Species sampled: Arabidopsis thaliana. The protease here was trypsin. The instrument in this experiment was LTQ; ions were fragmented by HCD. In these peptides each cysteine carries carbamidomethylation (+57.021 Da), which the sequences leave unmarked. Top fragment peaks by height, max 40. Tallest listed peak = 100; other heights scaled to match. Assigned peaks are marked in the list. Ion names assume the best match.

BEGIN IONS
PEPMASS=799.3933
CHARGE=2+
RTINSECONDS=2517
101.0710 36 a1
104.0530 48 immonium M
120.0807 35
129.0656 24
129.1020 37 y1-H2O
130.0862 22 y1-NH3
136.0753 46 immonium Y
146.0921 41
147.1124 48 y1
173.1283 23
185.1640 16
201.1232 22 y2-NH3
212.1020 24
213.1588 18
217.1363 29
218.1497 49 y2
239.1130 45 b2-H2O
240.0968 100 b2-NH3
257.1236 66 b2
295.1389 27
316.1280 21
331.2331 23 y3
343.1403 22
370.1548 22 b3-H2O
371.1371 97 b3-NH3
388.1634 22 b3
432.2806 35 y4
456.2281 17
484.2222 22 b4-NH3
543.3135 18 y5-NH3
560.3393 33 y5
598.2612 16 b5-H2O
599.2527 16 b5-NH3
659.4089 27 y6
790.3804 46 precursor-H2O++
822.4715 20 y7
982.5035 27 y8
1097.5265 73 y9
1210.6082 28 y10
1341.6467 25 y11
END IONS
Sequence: QQMIDCYVQTLAK
Assignment confidence: 0.99
Molecular formula: C68H112N18O22S2
Precursor error: +5.0 ppm
Explained intensity: 78%
Backbone bonds with an ion: 11 of 12
Precursor neutral mass: 1596.772 Da
Residues the ladder does not order: none